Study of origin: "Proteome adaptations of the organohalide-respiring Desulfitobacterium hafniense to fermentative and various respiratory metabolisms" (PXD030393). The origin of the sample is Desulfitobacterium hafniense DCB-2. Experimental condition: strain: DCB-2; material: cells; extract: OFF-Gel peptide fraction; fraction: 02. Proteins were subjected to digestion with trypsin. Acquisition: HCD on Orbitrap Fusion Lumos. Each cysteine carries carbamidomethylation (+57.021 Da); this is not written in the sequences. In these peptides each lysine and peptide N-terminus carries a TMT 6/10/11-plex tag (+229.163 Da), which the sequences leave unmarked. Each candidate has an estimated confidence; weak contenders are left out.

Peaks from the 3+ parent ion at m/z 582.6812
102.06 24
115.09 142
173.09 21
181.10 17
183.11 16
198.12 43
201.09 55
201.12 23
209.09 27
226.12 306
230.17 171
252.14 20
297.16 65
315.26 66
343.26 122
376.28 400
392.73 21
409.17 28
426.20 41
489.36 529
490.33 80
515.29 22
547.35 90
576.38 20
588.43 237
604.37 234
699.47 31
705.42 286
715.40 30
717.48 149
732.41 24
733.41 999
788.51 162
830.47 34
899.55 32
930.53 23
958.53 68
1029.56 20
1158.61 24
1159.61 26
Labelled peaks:
  376.28 y(1)
  489.36 y(2)
  588.43 y(3)
  717.48 y(4)
  788.51 y(5)
  343.26 b(1)
  490.33 b(2)
  547.35 b(3)
  604.37 b(4)
  733.41 b(5)
  830.47 b(6)
  958.53 b(7)
  1029.56 b(8)
  1158.61 b(9)
  699.47 y(4)-H2O
  899.55 y(6)-NH3
  715.40 b(5)-H2O
  315.26 a(1)
  576.38 a(4)
  705.42 a(5)
  930.53 a(7)
  173.09 internal AE-CO
  198.12 internal PQ-CO
  201.09 internal AE
  226.12 internal PQ
  297.16 internal PQA
  426.20 internal EPQA
  102.06 immonium E
  230.17 whole tag
  1159.61 b(9) iso1
Proposed peptide: IFGGEPQAEVLK
P(correct): 0.99
Molecular formula: C75[13C]8H134N16[15N]2O22
Calculated mass: 1745.0129 Da
Bonds covered: 11 of 11
Taxon: Desulfitobacterium hafniense
Neutral mass: 1745.022 Da